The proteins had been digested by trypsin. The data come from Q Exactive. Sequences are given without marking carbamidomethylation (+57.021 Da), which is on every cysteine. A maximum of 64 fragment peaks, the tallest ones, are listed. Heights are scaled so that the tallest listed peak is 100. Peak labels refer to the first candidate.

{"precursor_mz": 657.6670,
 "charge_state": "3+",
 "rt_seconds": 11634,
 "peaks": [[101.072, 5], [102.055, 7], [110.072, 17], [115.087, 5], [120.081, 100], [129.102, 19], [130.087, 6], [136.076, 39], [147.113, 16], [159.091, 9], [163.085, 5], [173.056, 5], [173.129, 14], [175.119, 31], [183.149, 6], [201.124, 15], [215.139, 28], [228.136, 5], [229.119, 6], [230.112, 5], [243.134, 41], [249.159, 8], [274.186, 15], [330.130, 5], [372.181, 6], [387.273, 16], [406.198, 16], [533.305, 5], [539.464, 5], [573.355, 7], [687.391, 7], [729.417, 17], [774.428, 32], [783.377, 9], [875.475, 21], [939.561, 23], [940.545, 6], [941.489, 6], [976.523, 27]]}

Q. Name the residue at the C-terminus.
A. That is arginine (R).

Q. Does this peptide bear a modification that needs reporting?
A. No modifications to list.

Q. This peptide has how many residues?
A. 16 residues long.

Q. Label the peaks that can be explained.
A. 175.119 -> y(1) +R; 274.186 -> y(2) +V; 387.273 -> y(3) +I; 573.355 -> y(4) +W; 687.391 -> y(5) +N; 774.428 -> y(6) +S; 875.475 -> y(7) +T; 976.523 -> y(8) +T; 243.134 -> b(2) +LE; 406.198 -> b(3) +Y; 215.139 -> a(2); 330.130 -> internal-EEA; 102.055 -> E immonium; 120.081 -> F immonium; 136.076 -> Y immonium; 159.091 -> W immonium

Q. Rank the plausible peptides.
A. LEYLEEAFTTSNWIVR, near certain, 99%

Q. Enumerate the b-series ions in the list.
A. b2 and b3.

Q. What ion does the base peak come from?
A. The peak at m/z 120.081 comes from F immonium, that is, the immonium ion of phenylalanine.